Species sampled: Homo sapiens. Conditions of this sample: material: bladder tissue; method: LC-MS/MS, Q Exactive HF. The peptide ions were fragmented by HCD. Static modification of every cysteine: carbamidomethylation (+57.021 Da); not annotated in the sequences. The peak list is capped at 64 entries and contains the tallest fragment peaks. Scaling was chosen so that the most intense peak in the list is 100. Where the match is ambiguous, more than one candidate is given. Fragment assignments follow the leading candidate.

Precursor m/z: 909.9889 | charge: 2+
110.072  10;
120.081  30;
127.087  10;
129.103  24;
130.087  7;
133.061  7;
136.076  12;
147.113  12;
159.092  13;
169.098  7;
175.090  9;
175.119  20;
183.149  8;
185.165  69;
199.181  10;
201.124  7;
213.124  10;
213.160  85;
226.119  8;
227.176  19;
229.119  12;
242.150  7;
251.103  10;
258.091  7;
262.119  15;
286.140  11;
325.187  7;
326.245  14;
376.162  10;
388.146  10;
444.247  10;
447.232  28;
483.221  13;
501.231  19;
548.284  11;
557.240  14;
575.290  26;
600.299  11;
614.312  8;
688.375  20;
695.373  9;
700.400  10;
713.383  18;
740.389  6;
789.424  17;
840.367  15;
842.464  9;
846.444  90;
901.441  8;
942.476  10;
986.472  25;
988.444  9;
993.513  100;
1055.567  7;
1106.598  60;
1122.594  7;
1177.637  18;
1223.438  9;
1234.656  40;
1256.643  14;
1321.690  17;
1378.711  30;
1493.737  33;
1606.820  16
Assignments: 175.119 y1 +R, 447.232 y4 +GNT, 575.290 y5 +Q, 688.375 y6 +L, 789.424 y7 +T, 846.444 y8 +G, 993.513 y9 +F, 1106.598 y10 +L, 1177.637 y11 +A, 1234.656 y12 +G, 1321.690 y13 +S, 1378.711 y14 +G, 1493.737 y15 +D, 1606.820 y16 +I, 213.160 b2 +IV, 326.245 b3 +I, 713.383 b8, 695.373 b8-H2O, 185.165 a2, 201.124 ID-CO internal, 229.119 ID internal, 242.150 LQ internal, 286.140 IDG internal, 120.081 Imm-F
Possible sequences:
  IVIDGSGALFGTLQGNTR | very strong
Modifications: none | Precursor error: -0.2 ppm | Intensity explained: 64% | Backbone bonds with an ion: 14 of 17 | Source protein: Eukaryotic peptide chain release factor subunit 1 (ETF1, P62495) | Protein positions: 149-166 | Organism: Homo sapiens | Precursor neutral mass: 1817.963 Da